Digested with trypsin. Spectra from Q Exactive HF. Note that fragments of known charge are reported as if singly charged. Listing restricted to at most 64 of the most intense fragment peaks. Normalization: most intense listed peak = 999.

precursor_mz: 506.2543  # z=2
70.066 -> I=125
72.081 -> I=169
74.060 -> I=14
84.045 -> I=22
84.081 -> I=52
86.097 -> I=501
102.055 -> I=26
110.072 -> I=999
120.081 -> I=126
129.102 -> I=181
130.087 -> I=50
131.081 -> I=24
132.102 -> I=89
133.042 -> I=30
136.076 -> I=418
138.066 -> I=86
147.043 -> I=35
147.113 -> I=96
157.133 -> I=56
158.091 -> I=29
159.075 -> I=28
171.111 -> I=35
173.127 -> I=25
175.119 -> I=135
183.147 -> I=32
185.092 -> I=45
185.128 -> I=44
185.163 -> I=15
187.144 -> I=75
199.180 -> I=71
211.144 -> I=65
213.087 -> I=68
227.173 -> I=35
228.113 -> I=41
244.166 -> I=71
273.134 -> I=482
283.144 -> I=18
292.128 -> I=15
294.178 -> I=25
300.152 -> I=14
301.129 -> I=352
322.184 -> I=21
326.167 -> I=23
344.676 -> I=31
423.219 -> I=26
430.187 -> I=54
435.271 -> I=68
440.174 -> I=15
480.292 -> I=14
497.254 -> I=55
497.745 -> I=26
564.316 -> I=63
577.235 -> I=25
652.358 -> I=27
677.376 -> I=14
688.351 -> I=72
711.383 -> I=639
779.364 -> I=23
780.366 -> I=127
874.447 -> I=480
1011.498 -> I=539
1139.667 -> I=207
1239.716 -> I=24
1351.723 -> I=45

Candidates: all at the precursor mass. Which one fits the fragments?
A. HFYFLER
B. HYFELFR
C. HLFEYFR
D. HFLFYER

HYFELFR, choice B. b and y ions matched in the spectrum: 3 for A, 8 for B, 3 for C and 2 for D.

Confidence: 99%
Fragment ions: 110.072: H immonium | 711.383: y5 | 1011.498: prec | 86.097: L/I immonium | 273.134: a2 | 874.447: y6 | 136.076: Y immonium | 301.129: b2 | 175.119: y1 | 120.081: F immonium | 435.271: y3 | 564.316: y4 | 497.254: prec-H2O++ | 430.187: b3-H2O | 158.091: y1-NH3 | 497.745: prec-NH3++ | 102.055: E immonium | 577.235: b4 | 84.045: E-H2O immonium | 322.184: y2